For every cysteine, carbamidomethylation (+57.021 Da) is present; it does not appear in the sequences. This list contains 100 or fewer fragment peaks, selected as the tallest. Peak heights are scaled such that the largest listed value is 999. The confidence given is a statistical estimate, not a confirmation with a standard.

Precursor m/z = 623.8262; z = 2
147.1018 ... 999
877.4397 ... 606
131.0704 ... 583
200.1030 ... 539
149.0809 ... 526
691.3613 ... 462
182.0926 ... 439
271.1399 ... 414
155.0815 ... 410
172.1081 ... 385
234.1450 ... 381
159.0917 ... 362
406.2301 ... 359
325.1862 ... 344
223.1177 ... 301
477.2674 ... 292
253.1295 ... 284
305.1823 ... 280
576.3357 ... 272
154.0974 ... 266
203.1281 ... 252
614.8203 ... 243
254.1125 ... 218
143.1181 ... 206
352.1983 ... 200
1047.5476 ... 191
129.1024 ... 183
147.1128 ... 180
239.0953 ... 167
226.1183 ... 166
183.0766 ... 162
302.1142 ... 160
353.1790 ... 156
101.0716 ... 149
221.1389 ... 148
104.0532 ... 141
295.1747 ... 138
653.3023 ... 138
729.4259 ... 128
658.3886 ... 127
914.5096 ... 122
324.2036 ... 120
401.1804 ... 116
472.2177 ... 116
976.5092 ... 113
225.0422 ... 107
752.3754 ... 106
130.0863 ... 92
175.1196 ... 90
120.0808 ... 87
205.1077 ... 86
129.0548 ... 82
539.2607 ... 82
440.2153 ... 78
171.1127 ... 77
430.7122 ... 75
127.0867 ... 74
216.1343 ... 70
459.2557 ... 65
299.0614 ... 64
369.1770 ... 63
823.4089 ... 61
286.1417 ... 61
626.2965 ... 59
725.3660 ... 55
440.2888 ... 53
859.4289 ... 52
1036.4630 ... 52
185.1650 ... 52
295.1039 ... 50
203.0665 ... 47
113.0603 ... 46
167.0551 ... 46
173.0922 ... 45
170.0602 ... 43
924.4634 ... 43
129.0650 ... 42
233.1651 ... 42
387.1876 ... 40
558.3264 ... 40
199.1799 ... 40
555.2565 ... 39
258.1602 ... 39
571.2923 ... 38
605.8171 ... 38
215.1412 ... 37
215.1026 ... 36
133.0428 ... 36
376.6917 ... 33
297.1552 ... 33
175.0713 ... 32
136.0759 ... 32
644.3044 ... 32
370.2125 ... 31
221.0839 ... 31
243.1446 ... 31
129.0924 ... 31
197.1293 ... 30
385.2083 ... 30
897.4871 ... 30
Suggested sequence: QAAVWDVATASK (prob. 99%)
PTMs: none; Elemental formula: C55H87N15O18; Calculated mass: 1245.6354 Da; Precursor error: +2.0 ppm; Explained intensity: 58%; Bonds covered: 10 of 11; Precursor neutral mass: 1245.638 Da
Labelled peaks:
  147.1128 y1 +K
  234.1450 y2 +S
  305.1823 y3 +A
  406.2301 y4 +T
  477.2674 y5 +A
  576.3357 y6 +V
  691.3613 y7 +D
  877.4397 y8 +W
  976.5092 y9 +V
  1047.5476 y10 +A
  200.1030 b2 +QA
  271.1399 b3 +A
  370.2125 b4 +V
  129.1024 y1-H2O
  130.0863 y1-NH3
  216.1343 y2-H2O
  459.2557 y5-H2O
  558.3264 y6-H2O
  859.4289 y8-H2O
  430.7122 y8-NH3^2
  182.0926 b2-H2O
  183.0766 b2-NH3
  253.1295 b3-H2O
  254.1125 b3-NH3
  352.1983 b4-H2O
  353.1790 b4-NH3
  539.2607 b5-NH3
  653.3023 b6-H2O
  752.3754 b7-H2O
  823.4089 b8-H2O
  924.4634 b9-H2O
  101.0716 a1
  172.1081 a2
  243.1446 a3
  614.8203 p-H2O^2
  143.1181 internal AV-CO
  155.0815 internal AT-H2O
  171.1127 internal AV
  173.0922 internal AT
  215.1026 internal DV
  286.1417 internal DVA
  302.1142 internal WD
  387.1876 internal DVAT
  401.1804 internal VWD
  472.2177 internal AVWD
  159.0917 immonium W

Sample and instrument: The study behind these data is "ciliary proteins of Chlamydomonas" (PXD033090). Species: Chlamydomonas reinhardtii. Experimental condition: strain: 21gr (CC-1690, mt+); genotype: wild type; material: cilia. Proteolytic enzyme: trypsin. Instrument: Q Exactive HF; fragmentation: HCD.